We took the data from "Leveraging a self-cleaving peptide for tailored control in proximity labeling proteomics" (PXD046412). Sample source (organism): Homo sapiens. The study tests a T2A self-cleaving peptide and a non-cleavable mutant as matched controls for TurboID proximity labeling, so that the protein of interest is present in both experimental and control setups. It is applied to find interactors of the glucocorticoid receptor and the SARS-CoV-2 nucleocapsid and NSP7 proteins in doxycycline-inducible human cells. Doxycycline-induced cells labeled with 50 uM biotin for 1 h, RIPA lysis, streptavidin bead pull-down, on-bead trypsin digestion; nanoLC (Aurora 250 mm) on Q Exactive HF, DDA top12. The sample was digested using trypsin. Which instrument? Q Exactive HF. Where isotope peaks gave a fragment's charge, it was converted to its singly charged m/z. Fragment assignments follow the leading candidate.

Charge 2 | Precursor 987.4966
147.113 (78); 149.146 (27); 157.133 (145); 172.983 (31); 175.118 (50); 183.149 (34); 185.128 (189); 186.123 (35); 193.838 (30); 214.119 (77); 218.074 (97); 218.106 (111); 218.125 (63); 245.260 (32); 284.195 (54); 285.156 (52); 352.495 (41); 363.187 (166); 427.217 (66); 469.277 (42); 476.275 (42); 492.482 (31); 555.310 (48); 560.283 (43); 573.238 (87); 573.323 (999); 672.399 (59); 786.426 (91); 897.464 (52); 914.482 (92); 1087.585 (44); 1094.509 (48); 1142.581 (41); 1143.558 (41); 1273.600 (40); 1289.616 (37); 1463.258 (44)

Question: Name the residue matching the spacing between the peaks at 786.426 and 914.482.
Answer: A residue mass of 128.059, that of glutamine (Q), matches the observed gap of 128.056.

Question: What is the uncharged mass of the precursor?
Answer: The neutral mass is 1972.979 Da, from (m/z − 1.00728) × 2.

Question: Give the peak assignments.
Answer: 147.113 y1, 157.133 a2, 185.128 b2, 186.123 int(VN-CO), 214.119 int(VN), 284.195 b3, 285.156 int(VNA), 363.187 y3, 427.217 int(PLSE), 469.277 b5, 476.275 y4, 555.310 y5-H2O, 573.323 y5, 672.399 y6, 786.426 y7, 897.464 y8-NH3, 914.482 y8, 1289.616 y11

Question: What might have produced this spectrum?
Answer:
1. AIVNASEM[Oxidation]DIQNVPLSEK, probability 99%

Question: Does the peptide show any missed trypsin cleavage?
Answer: No.

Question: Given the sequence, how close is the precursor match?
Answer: The expected m/z is 987.4961, making the error +0.6 ppm.

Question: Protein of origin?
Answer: Protein Mis18-beta (OIP5, O43482), residues 178 to 195.

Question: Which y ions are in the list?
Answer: y1, y3, y4, y5, y6, y7, y8 and y11.